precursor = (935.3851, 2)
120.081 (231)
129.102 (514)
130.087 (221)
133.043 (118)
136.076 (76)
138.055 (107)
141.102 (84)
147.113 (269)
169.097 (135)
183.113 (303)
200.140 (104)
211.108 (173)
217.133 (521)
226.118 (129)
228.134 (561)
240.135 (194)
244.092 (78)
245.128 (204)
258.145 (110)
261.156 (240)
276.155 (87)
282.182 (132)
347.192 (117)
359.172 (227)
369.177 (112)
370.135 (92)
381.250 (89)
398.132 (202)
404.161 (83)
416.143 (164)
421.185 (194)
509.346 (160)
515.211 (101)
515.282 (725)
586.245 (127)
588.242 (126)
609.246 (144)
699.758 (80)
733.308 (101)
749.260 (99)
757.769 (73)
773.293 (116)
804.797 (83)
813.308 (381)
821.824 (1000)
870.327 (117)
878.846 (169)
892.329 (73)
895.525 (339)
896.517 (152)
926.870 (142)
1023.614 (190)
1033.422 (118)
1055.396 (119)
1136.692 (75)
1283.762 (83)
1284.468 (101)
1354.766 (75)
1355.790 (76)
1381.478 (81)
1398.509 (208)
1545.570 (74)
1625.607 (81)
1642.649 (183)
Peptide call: INPFNNDYFNGMC[+57.0215]NK, carrying a sodium ion in place of a proton (+21.982 Da) at an undetermined site - 90%
Protein: Complement component C9 (c9, A0A1S3LT49) | Position in protein: 174-188 | Protein's organism: Salmo salar | Measured neutral mass: 1868.756 Da
Interpreted peaks: [(147.11, "y1"), (261.16, "y2"), (421.19, "y3"), (609.25, "y5"), (1033.42, "y8"), (1284.47, "y10"), (1398.51, "y11"), (699.76, "y11²⁺"), (1545.57, "y12"), (773.29, "y12²⁺"), (1642.65, "y13"), (821.82, "y13²⁺"), (878.85, "y14²⁺"), (228.13, "b2"), (129.10, "y1-H2O"), (130.09, "y1-NH3"), (404.16, "y3-NH3"), (1381.48, "y11-NH3"), (1625.61, "y13-NH3"), (813.31, "y13-NH3²⁺"), (870.33, "y14-NH3²⁺"), (211.11, "b2-NH3"), (200.14, "a2"), (926.87, "p-NH3²⁺"), (217.13, "internal-PF-CO"), (245.13, "internal-PF"), (359.17, "internal-NPF"), (120.08, "imm F"), (133.04, "imm C(cam)"), (136.08, "imm Y")]

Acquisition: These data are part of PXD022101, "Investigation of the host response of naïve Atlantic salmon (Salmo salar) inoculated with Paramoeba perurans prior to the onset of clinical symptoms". The sample was sourced from Salmo salar. Naive Atlantic salmon were challenged with the amoeba Paramoeba perurans, the cause of amoebic gill disease, and gill and serum were sampled from unchallenged controls and at 2, 3, 4, 7, 9, 11 and 14 days post-inoculation (four fish per timepoint). Label-free proteomics compared each timepoint with naive controls to characterise the early host immune response. This deposit holds serum runs only. Protein digestion was performed with trypsin. Acquisition details: instrument Q Exactive, fragmentation HCD.